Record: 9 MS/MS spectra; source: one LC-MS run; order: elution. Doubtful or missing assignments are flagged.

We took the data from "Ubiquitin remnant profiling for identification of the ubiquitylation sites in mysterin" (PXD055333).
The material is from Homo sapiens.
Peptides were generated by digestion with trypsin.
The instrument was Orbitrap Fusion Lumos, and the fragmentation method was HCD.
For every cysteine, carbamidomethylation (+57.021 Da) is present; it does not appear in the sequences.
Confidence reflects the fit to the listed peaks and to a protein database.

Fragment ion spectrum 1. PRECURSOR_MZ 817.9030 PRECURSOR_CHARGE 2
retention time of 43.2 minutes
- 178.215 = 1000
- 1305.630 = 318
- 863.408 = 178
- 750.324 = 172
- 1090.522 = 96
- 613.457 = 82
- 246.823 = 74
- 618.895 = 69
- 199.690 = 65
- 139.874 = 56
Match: SK[+114.0429]SQNILSTEEER (good, 90%)
Chemical formula: C65H111N21O28 | Precursor error: +0.4 ppm | Explained intensity: 36% | Cleavages seen: 4 of 12 | Precursor neutral mass: 1633.791 Da
What each peak is:
ion	m/z
y6	750.324
y7	863.408
y9	1090.522
y11	1305.630

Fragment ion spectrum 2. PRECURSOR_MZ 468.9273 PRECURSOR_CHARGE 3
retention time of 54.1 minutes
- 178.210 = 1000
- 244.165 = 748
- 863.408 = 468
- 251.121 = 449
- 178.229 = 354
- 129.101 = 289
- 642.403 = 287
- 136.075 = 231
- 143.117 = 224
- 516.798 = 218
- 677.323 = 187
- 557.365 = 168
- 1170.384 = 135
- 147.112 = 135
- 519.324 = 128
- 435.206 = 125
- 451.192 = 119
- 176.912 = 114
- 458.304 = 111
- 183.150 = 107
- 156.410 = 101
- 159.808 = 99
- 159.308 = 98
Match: MFAQQK[+114.0429]VTLPK (good, 90%)
Chemical formula: C63H105N17O17S | Precursor error: +0.4 ppm | Explained intensity: 32% | Cleavages seen: 4 of 10 | Precursor neutral mass: 1403.760 Da
What each peak is:
ion	m/z
y1-H2O	129.101
y1	147.112
y2	244.165
a2	251.121
y4	458.304
y5	557.365

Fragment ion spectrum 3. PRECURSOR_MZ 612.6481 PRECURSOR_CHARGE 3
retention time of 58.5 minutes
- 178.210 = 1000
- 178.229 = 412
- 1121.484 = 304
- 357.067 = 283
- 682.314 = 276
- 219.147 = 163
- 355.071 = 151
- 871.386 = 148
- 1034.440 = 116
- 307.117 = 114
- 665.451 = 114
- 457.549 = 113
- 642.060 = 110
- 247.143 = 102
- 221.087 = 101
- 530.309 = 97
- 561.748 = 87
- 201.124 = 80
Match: VFIIK[+114.0429]SYSEDDIHR (good, 90%)
Chemical formula: C82H126N22O26 | Precursor error: +0.6 ppm | Explained intensity: 29% | Cleavages seen: 5 of 13 | Precursor neutral mass: 1834.922 Da
What each peak is:
ion	m/z
a2	219.147
b2	247.143
y10^2	682.314
y7	871.386
y8	1034.440
y9	1121.484

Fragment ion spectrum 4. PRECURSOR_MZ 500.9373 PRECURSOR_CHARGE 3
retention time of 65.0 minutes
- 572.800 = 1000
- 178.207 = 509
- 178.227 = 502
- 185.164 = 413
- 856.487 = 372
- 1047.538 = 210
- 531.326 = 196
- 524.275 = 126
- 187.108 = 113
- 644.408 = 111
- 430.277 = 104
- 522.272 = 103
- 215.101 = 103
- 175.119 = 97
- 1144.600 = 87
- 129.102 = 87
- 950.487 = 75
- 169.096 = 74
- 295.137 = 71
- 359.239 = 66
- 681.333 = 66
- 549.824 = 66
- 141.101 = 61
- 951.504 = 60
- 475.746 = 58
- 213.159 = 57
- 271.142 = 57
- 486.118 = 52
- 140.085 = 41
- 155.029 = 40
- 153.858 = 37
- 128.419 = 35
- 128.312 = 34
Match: LVGSPPWK[+114.0429]EAFR (firm, 99%)
Chemical formula: C70H105N19O18 | Precursor error: +1.0 ppm | Explained intensity: 44% | Cleavages seen: 6 of 11 | Precursor neutral mass: 1499.790 Da
What each peak is:
ion	m/z
y1	175.119
a2	185.164
b2	213.159
y6^2	475.746
y4	522.272
y7^2	524.275
y8^2	572.800
y6	950.487
y7	1047.538
y8	1144.600

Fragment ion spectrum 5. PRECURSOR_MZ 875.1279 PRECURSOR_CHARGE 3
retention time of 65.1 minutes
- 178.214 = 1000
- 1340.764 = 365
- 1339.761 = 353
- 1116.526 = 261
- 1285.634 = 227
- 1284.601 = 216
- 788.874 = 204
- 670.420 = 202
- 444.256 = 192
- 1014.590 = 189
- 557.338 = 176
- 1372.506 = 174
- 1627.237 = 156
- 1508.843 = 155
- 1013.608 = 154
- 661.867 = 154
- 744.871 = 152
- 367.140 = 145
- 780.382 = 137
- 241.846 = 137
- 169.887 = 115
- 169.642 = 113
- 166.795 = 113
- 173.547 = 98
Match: GDKADK[+114.0429]ASASAPAPASATEILLTPAR (speculative, 35%) or GDK[+114.0429]ADKASASAPAPASATEILLTPAR (speculative, 25%)
Positional isomers that this scan does not fully resolve.
Precursor neutral mass: 2622.362 Da
What each peak is (top candidate):
ion	m/z
y4	444.256
y5	557.338
y13-NH3^2	661.867
y6	670.420
y9	1013.608
b11	1116.526
b13	1284.601
y13	1339.761
y13 M+1	1340.764

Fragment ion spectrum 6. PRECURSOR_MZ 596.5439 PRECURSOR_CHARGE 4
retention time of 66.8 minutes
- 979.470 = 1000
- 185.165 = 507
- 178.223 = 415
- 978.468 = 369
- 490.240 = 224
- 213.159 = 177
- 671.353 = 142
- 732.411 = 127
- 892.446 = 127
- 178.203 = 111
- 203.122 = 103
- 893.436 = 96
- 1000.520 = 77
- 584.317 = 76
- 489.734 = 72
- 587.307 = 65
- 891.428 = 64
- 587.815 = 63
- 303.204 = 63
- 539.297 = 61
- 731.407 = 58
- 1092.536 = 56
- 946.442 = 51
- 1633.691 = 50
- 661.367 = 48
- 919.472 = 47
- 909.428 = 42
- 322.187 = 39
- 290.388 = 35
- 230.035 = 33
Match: MVQVHELSCEGISK[+114.0429]SYVFR (tentative, 60%)
Precursor neutral mass: 2382.146 Da
What each peak is:
ion	m/z
a2	203.122
y2	322.187
y4	584.317
y5	671.353
b15-H2O^2	891.428
y7	1000.520

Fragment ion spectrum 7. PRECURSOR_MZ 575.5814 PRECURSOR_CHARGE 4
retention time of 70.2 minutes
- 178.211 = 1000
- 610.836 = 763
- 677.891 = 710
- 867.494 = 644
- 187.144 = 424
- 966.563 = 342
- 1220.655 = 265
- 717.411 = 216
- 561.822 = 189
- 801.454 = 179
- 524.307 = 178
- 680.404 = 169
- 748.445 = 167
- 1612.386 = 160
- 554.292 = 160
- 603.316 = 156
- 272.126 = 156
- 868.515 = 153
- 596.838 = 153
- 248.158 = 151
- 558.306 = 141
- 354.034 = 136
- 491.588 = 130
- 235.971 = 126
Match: LSHLKPSSEGLAIVTK[+114.0429]YITK (good, 90%)
Chemical formula: C104H175N27O31 | Precursor error: +0.8 ppm | Explained intensity: 36% | Cleavages seen: 5 of 19 | Precursor neutral mass: 2298.296 Da
What each peak is:
ion	m/z
y2	248.158
internal PSS	272.126
y4	524.307
b12^2	610.836
y6	867.494
y7	966.563
b12	1220.655

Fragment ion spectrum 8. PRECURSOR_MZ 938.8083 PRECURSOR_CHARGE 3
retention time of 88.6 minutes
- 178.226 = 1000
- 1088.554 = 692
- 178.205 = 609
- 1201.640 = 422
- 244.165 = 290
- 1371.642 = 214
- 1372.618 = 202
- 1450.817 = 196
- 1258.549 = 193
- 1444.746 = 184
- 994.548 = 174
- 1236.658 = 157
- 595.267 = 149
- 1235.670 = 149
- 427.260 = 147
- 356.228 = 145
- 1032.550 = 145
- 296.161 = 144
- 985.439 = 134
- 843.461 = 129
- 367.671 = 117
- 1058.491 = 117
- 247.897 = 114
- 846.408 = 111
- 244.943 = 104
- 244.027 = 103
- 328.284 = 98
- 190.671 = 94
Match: APGMNTIDQGMAALK[+114.0429]LGSTEVASNVPK (good, 90%)
Chemical formula: C118H200N34O41S2 | Precursor error: -0.7 ppm | Explained intensity: 33% | Cleavages seen: 7 of 26 | Precursor neutral mass: 2813.403 Da
What each peak is:
ion	m/z
y2	244.165
y8	843.461
b10	985.439
y11	1088.554
y12	1201.640
b13	1258.549
b14	1371.642

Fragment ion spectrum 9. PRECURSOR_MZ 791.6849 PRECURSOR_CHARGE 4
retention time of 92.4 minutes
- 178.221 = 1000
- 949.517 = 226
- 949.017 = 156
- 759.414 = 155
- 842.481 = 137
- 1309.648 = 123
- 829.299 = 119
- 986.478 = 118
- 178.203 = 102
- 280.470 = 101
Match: MK[+114.0429]LLIEPTAGVGVAAVLSQHFQTVSPEVK (tentative, 60%)
Precursor neutral mass: 3162.710 Da
What each peak is:
ion	m/z
y7	759.414
b6	842.481
y18^2	949.017
y18^2 M+1	949.517